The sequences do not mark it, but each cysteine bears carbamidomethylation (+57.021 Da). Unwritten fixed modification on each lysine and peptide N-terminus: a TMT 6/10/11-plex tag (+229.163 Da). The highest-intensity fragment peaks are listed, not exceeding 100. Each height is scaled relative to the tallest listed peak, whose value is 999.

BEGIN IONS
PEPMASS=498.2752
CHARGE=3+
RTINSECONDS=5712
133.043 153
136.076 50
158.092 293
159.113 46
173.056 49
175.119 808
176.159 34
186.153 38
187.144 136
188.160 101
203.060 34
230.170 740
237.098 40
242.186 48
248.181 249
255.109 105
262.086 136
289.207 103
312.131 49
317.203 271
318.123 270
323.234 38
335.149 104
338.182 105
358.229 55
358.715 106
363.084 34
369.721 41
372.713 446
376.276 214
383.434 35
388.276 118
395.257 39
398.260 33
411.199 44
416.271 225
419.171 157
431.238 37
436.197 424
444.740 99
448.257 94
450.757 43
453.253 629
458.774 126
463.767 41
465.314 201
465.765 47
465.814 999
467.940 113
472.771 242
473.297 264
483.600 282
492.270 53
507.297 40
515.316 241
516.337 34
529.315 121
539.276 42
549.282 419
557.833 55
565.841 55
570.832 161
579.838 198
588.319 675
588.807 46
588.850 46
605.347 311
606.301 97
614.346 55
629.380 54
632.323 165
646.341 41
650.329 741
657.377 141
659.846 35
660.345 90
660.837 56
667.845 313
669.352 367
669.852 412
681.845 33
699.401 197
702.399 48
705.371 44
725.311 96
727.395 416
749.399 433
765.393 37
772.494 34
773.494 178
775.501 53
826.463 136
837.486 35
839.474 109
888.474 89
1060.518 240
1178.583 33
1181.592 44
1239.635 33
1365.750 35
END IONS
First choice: SVGDRVTITCR
Conf.: confident
Not ruled out: n/a
Modified residues: only the fixed ones
Theoretical neutral mass: 1491.8031 Da
Share of listed intensity explained: 58%
Precursor neutral mass: 1491.804 Da
Cleavage: one end was not made by the enzyme
Residues whose order the peaks leave open: none
Labelled peaks:
mz,ion
133.04,C(cam) immonium
158.09,y1-17
173.06,GD internal
175.12,y1
230.17,tag ion
262.09,TC internal
289.21,a1
317.20,b1
318.12,y2-17
335.15,y2
372.71,b5^2+
388.28,a2
398.26,b2-18
416.27,b2
419.17,y3-17
436.20,y3
444.74,y7-17^2+
453.25,y7^2+
463.77,b7-18^2+
472.77,b7^2+
473.30,b3
492.27,prec-18^3+
529.32,b8^2+
539.28,y9^2+
549.28,y4
570.83,b9-18^2+
579.84,b9^2+
588.32,b4
588.81,y10^2+
632.32,y5-18
650.33,y5
727.40,b5-17
749.40,y6
826.46,b6-17
888.47,y7-17
1060.52,y9-17

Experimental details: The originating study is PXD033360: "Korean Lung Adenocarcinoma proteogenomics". Taxonomy: Homo sapiens. Digestion of the proteins employed trypsin. MS/MS on Q Exactive, fragmentation by HCD.